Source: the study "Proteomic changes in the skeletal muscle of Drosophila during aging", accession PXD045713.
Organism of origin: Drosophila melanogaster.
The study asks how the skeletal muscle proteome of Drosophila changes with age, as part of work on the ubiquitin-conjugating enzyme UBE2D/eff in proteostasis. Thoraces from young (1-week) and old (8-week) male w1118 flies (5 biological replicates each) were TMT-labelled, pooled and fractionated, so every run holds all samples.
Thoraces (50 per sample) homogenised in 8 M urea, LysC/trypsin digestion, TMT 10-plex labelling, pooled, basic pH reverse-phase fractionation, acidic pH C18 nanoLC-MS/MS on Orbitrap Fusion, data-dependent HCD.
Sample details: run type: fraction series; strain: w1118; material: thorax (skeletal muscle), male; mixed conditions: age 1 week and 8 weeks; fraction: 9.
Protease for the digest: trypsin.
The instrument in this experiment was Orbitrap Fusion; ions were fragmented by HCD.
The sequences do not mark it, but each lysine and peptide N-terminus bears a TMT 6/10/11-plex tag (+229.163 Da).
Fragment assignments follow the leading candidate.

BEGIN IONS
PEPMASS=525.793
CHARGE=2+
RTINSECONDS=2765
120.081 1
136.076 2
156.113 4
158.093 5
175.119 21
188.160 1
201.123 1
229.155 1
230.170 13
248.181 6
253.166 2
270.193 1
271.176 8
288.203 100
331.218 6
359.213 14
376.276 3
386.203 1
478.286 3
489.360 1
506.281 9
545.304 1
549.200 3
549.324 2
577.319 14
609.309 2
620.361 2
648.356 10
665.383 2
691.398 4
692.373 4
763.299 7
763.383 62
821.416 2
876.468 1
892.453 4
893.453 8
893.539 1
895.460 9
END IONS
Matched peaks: {"y1": 175.12, "y2": 288.20, "y5": 545.30, "y6": 692.37, "b1": 359.21, "b2": 506.28, "b3": 577.32, "b4": 648.36, "b5": 763.38, "b6": 876.47, "y1-NH3": 158.09, "y2-H2O": 270.19, "y2-NH3": 271.18, "y3-NH3": 386.20, "a1": 331.22, "a2": 478.29, "a3": 549.32, "a4": 620.36, "immonium F": 120.08, "whole tag": 230.17}
Proposed peptide: EFAADLR
Probability correct: 0.99
Modifications: only the fixed ones | Calculated mass: 1049.5708 Da | Explained intensity: 82% | Cleavages seen: 6 of 6 | Taxon: Drosophila melanogaster | Order taken from the database: none